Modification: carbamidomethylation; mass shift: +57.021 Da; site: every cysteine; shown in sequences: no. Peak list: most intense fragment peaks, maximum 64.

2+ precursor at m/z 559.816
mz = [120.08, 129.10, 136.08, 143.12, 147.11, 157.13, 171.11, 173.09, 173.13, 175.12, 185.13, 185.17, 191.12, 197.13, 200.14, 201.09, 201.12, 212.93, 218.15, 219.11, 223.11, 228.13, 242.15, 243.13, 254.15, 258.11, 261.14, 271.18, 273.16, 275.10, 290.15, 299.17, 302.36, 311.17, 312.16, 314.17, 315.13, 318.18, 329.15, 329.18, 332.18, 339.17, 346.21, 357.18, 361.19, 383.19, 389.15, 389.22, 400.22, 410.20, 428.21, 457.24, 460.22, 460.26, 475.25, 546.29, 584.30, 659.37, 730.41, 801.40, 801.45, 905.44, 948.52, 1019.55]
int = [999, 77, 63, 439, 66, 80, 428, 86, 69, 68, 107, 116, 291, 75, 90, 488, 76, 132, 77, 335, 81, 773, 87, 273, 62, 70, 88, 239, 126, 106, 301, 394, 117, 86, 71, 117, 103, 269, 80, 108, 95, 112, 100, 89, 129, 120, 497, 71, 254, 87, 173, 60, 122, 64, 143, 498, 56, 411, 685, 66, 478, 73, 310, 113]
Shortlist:
* VAFAAIAEQAK | very high
Mods: none
Elemental formula: C51H83N13O15
Bond coverage: 10 of 10
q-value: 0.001
Organism: Legionella pneumophila
Observed mass: 1117.617 Da
Order not shown by the fragments: none
Fragment matches: 120.08 immonium F, 129.10 y1-H2O, 143.12 a2, 147.11 y1, 157.13 internal-AI-CO, 171.11 b2, 173.09 internal-AE-CO, 185.13 internal-AI, 191.12 internal-AF-CO, 200.14 y2-H2O, 201.09 internal-AE, 201.12 y2-NH3, 218.15 y2, 219.11 internal-AF, 258.11 internal-EQ, 290.15 internal-AFA, 314.17 internal-IAE, 318.18 b3, 329.15 internal-AEQ, 329.18 y3-NH3, 346.21 y3, 361.19 internal-AFAA, 389.22 b4, 457.24 y4-H2O, 460.26 b5, 475.25 y4, 546.29 y5, 659.37 y6, 730.41 y7, 801.45 y8, 948.52 y9, 1019.55 y10

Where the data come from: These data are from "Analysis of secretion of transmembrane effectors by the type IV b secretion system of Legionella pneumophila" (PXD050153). In terms of species, the sample is from Legionella pneumophila. Peptides were generated by digestion with trypsin. Peptides were fragmented with HCD and the spectra were recorded on Q Exactive.